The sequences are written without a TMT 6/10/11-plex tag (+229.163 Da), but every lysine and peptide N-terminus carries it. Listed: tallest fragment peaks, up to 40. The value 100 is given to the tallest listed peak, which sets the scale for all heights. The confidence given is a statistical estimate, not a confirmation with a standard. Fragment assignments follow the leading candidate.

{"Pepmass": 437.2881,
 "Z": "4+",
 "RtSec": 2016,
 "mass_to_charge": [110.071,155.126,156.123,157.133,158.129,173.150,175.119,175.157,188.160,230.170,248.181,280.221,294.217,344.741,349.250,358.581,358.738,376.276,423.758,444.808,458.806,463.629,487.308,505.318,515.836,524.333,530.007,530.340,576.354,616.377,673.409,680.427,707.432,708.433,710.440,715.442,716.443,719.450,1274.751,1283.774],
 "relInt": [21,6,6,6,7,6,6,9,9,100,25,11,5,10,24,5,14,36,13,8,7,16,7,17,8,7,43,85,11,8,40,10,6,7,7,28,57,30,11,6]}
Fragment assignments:
mz,ion
230.170,intact tag
294.217,b1 2+
358.581,b3 3+
358.738,b2 2+
376.276,y1
487.308,y2-H2O
505.318,y2
515.836,y5 2+
576.354,y3
673.409,y4
Top hit: KEKPAEK
ID confidence: firm, 99%
PTMs: only the fixed ones | Molecular formula: C68[13C]16H144N14[15N]4O20 | Theoretical neutral mass: 1745.1222 Da | Explained intensity: 33% | Backbone bonds with an ion: 6 of 6 | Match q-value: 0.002

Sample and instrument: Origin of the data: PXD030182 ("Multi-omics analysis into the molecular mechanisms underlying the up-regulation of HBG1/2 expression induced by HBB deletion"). The sample was obtained from Homo sapiens. Recorded for this sample: strain: HUDEP2; material: cells; mixed conditions: wild type and HBB knockout. Proteolysis was carried out with trypsin. Precursors were fragmented using HCD; instrument: LTQ Orbitrap.